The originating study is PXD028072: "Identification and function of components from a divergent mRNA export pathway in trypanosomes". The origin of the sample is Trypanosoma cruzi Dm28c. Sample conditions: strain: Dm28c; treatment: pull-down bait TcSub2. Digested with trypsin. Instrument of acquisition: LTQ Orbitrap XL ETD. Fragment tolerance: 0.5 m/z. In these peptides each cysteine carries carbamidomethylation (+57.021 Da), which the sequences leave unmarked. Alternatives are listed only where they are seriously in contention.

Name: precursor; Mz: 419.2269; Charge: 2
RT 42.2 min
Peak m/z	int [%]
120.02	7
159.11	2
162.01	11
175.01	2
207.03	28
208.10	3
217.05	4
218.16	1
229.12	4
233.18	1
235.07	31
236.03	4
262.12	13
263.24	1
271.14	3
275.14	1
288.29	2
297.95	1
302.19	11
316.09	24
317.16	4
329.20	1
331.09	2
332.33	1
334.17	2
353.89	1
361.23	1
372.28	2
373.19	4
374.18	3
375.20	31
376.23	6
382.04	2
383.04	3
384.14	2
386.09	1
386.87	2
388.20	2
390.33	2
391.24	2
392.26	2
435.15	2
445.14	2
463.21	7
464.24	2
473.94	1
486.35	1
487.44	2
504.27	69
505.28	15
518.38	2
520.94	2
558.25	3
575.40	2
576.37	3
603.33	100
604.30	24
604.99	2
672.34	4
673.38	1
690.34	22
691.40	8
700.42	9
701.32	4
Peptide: FSVELSR (confidence 99%)
Precursor mass error: +0.0 ppm; Explained intensity: 80%; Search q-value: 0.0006; Measured neutral mass: 836.439 Da; Order not shown by the fragments: none
Fragment matches: 175.01 -> y1; 207.03 -> a2; 217.05 -> b2-H2O; 235.07 -> b2; 262.12 -> y2; 302.19 -> y5++; 316.09 -> b3-H2O; 334.17 -> b3; 375.20 -> y3; 376.23 -> y3 13C; 445.14 -> b4-H2O; 463.21 -> b4; 464.24 -> b4 13C; 504.27 -> y4; 505.28 -> y4 13C; 558.25 -> b5-H2O; 576.37 -> b5; 603.33 -> y5; 604.30 -> y5 13C; 672.34 -> y6-H2O; 690.34 -> y6; 691.40 -> y6 13C